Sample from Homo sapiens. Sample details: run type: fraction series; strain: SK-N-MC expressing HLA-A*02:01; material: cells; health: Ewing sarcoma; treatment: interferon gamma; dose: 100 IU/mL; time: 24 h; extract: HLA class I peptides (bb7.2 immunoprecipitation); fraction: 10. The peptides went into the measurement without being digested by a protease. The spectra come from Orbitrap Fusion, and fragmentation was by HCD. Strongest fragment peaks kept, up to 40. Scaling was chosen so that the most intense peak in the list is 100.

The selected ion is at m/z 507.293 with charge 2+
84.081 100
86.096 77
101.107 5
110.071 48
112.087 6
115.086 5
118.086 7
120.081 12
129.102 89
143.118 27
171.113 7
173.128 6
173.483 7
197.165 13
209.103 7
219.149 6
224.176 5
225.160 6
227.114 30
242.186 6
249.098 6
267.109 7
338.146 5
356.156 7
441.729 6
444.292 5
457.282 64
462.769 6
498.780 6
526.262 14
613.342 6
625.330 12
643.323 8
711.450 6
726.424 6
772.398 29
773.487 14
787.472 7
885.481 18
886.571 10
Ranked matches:
#1 KLFVGLEHA | near certain, 99%
Modifications: none
Bond coverage: 7 of 8
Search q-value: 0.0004
Protein match: KH homology domain-containing protein 4 (KHDC4, Q7Z7F0)
Protein positions: 234-242
Observed mass: 1012.571 Da
Identified fragments:
| m/z | ion |
|---|---|
| 84.081 | imm K-NH3 |
| 86.096 | imm L/I |
| 101.107 | a1+ |
| 110.071 | imm H |
| 120.081 | imm F |
| 143.118 | internal GL-CO |
| 171.113 | internal GL |
| 209.103 | y2-H2O+ |
| 224.176 | b2-H2O+ |
| 225.160 | b2-NH3+ |
| 227.114 | y2+ |
| 242.186 | b2+ |
| 249.098 | internal EH-H2O |
| 267.109 | internal EH |
| 338.146 | y3-H2O+ |
| 356.156 | y3+ |
| 462.769 | b8++ |
| 498.780 | precursor-NH3++ |
| 526.262 | y5+ |
| 625.330 | y6+ |
| 772.398 | y7+ |
| 787.472 | b7+ |
| 885.481 | y8+ |